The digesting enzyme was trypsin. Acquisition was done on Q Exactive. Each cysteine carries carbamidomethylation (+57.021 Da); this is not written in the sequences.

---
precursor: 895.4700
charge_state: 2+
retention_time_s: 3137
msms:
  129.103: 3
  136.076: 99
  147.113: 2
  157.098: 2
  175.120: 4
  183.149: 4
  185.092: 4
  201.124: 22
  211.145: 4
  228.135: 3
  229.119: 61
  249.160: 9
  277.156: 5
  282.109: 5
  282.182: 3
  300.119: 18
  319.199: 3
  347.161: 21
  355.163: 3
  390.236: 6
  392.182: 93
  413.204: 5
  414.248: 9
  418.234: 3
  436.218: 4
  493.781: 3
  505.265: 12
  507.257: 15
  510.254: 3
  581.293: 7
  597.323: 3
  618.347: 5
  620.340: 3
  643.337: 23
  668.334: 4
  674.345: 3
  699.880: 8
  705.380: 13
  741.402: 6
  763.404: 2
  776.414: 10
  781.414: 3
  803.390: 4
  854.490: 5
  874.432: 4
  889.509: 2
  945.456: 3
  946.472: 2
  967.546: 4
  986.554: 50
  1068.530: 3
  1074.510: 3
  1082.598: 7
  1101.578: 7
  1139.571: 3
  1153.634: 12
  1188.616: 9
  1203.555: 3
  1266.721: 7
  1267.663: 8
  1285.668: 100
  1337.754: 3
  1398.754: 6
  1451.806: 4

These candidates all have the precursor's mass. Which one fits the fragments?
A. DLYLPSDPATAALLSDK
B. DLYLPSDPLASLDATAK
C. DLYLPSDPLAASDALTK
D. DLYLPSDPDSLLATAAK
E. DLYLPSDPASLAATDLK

B, that is, DLYLPSDPLASLDATAK. Per candidate, the matched b and y ions number 14 for A, 19 for B, 16 for C, 15 for D and 15 for E.

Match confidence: almost certain, 99%
Peak labels: 129.103 y1-H2O | 136.076 imm(Y) | 147.113 y1 | 157.098 internal-PS-CO | 183.149 internal-LP-CO | 185.092 internal-PS | 201.124 a2 | 211.145 internal-LP | 229.119 b2 | 249.160 internal-LY-CO | 277.156 internal-LY | 282.109 internal-PSD-H2O | 282.182 internal-PLA | 300.119 internal-PSD | 319.199 y3 | 390.236 y4 | 392.182 b3 | 413.204 internal-LPSD | 493.781 y10++ | 505.265 b4 | 510.254 internal-PSDPL | 581.293 internal-PSDPLA | 597.323 internal-PLASLD | 618.347 y6 | 643.337 y13++ | 699.880 y14++ | 705.380 y7 | 776.414 y8 | 781.414 y15++ | 889.509 y9 | 986.554 y10 | 1101.578 y11 | 1188.616 y12 | 1267.663 b12-H2O | 1285.668 b12 | 1398.754 y14
Further peaks fit a co-eluting peptide: IVMNVQIQSPEQLEEAAEQIEER, charge 3, m/z 895.11; its peaks: 175.120 y1 | 674.345 y5 | 803.390 y6 | 874.432 y7 | 1074.510 y9 | 1203.555 y10